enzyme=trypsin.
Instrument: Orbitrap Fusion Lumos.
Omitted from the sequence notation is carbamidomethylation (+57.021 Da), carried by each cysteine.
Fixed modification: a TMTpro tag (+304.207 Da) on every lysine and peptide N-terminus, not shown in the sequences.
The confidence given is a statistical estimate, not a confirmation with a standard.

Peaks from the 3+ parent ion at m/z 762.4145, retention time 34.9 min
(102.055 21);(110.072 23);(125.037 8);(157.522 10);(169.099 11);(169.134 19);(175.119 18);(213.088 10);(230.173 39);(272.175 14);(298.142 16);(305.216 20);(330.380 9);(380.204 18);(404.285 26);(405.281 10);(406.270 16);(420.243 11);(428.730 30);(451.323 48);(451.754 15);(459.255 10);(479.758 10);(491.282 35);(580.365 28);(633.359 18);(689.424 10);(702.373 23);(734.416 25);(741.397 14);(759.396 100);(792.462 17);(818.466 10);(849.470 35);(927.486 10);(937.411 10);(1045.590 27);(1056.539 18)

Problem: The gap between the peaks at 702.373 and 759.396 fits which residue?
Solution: The interval measures 57.023 and matches glycine (G), residue mass 57.021.

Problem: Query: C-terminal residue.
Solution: K (lysine).

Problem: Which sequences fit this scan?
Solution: {"GEPGGGPAELAPVGPDEK": "99%"}

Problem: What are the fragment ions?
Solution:
451.32 y1
580.37 y2
849.47 y5
1045.59 y7
491.28 b2
702.37 b5
759.40 b6
927.49 b8
1056.54 b9
741.40 b6-H2O
169.10 internal PA
213.09 internal PD
298.14 internal PAE
102.06 imm E
305.22 whole tag